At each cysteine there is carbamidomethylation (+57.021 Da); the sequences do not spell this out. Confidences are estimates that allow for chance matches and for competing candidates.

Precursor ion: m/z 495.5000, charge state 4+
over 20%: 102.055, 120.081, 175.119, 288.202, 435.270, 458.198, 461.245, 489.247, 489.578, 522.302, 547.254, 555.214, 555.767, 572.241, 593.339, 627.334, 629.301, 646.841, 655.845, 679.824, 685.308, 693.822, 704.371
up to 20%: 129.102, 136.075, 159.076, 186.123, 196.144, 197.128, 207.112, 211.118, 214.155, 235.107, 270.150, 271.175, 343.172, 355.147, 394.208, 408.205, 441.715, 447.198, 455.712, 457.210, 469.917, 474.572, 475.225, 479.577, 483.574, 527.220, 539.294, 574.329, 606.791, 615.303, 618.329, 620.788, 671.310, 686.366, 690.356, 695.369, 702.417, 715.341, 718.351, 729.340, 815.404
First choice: ARDDNPGLRDFEASFIR (confidence 99%)
Precursor mass error: +2.6 ppm
Intensity explained: 74%
Protein's organism: Homo sapiens
Measured neutral mass: 1977.971 Da
Order not shown by the fragments: A1-D3, L8-D10
Assigned peaks: {"y4": 522.302, "b5": 572.241, "immonium F": 120.081, "b12^2": 693.822, "b4": 458.198, "y11^2": 655.845, "y5": 593.339, "b10^2": 555.767, "y3": 435.270, "y1": 175.119, "y2": 288.202, "y12^2": 704.371, "y10^2": 627.334, "b10-NH3^2": 547.254, "b9-H2O^2": 489.247, "b5-NH3": 555.214, "b11^2": 629.301, "immonium E": 102.055, "y11-H2O^2": 646.841, "b12-NH3^2": 685.308, "int. SF-CO": 207.112, "b11-NH3^2": 620.788, "b2-NH3": 211.118, "y12-H2O^2": 695.369, "y2-NH3": 271.175, "b3": 343.172, "b13^2": 729.340, "int. SF": 235.107, "int. PGLRD": 539.294, "b7-NH3^2": 355.147, "y12^3": 469.917, "y10-H2O^2": 618.329, "int. AS": 159.076}

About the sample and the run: The material is from Homo sapiens. The sample: strain: HEK293; material: cells; extract: total proteome; method: SILAC labelling; fraction: 01. The digestion used trypsin. The data were collected using HCD fragmentation.